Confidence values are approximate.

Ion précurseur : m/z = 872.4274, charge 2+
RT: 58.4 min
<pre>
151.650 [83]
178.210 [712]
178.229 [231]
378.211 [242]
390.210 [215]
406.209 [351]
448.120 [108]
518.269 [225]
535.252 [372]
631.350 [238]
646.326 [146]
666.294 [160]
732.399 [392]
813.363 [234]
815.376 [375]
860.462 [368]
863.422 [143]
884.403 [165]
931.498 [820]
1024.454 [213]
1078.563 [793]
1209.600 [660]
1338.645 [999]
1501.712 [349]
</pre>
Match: K[GG]YEMFAQTLQQSR
P(correct): 99%
Molecular formula: C75H118N22O24S
Calculated mass: 1742.8410 Da
Intensity explained: 78%
Bonds covered: 10 of 12
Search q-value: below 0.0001
Protein's organism: Homo sapiens
Fragment assignments:
378.211 → a(2)+
390.210 → y(3)+
406.209 → b(2)+
518.269 → y(4)+
535.252 → b(3)+
631.350 → y(5)+
666.294 → b(4)+
732.399 → y(6)+
813.363 → b(5)+
860.462 → y(7)+
863.422 → prec-H2O++
884.403 → b(6)+
931.498 → y(8)+
1078.563 → y(9)+
1209.600 → y(10)+
1338.645 → y(11)+
1501.712 → y(12)+

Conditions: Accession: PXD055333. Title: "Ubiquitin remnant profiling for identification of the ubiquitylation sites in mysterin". The sample is from Homo sapiens. The digest was prepared with trypsin. Fragmentation by HCD; spectra measured on Orbitrap Fusion Lumos.